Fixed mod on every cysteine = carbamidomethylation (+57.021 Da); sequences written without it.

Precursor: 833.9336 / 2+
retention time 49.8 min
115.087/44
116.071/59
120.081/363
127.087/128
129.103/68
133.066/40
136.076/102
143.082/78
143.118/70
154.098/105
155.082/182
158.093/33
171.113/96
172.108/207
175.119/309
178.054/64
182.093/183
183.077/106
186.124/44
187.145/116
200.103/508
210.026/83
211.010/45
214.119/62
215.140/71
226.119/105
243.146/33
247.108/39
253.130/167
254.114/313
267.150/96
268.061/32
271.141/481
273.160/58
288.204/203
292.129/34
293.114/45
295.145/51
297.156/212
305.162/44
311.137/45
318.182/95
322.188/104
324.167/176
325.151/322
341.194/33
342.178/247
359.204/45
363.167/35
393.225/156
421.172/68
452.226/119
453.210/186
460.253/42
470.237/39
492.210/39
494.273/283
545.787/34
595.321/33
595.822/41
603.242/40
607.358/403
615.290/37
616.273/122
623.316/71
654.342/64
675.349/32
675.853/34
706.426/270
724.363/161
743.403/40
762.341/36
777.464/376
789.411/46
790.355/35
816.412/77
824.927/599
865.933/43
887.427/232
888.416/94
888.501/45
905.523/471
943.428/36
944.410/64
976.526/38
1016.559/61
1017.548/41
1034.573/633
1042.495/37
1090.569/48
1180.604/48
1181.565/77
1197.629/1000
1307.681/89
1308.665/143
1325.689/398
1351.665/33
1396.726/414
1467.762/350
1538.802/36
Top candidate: QAAAQYEQAVLTAFR [99%]
Modifications: none | Formula: C74H115N21O23 | Error: +3.1 ppm | Matched intensity: 78% | Bonds covered: 14 of 14
Matched peaks: 115.09 int(AA-CO); 120.08 immonium F; 136.08 immonium Y; 143.08 int(AA); 143.12 int(AV-CO); 158.09 y1-NH3; 171.11 int(AV); 172.11 a2; 175.12 y1; 182.09 b2-H2O; 183.08 b2-NH3; 187.15 int(LT-CO); 200.10 b2; 214.12 int(AAA); 215.14 int(LT); 243.15 a3; 253.13 b3-H2O; 254.11 b3-NH3; 271.14 b3; 292.13 int(QY); 293.11 int(YE); 305.16 y2-NH3; 322.19 y2; 324.17 b4-H2O; 325.15 b4-NH3; 342.18 b4; 363.17 int(AQY); 393.23 y3; 421.17 int(QYE); 452.23 b5-H2O; 453.21 b5-NH3; 470.24 b5; 492.21 int(AQYE); 494.27 y4; 607.36 y5; 615.29 b6-H2O; 616.27 b6-NH3; 654.34 y11-H2O^2; 706.43 y6; 762.34 b7; 777.46 y7; 824.93 precursor-H2O^2; 888.50 y8-NH3; 905.52 y8; 943.43 b9-H2O; 944.41 b9-NH3; 1016.56 y9-H2O; 1017.55 y9-NH3; 1034.57 y9; 1042.50 b10-H2O; 1180.60 y10-NH3; 1197.63 y10; 1307.68 y11-H2O; 1308.67 y11-NH3; 1325.69 y11; 1396.73 y12; 1467.76 y13; 1538.80 y14

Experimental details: Sampled organism(s): Candidatus Nitrospira inopinata. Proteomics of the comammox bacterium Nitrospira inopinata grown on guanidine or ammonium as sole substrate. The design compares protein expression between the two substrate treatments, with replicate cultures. Digestion was done with trypsin. Spectra were recorded on Q Exactive HF using HCD fragmentation.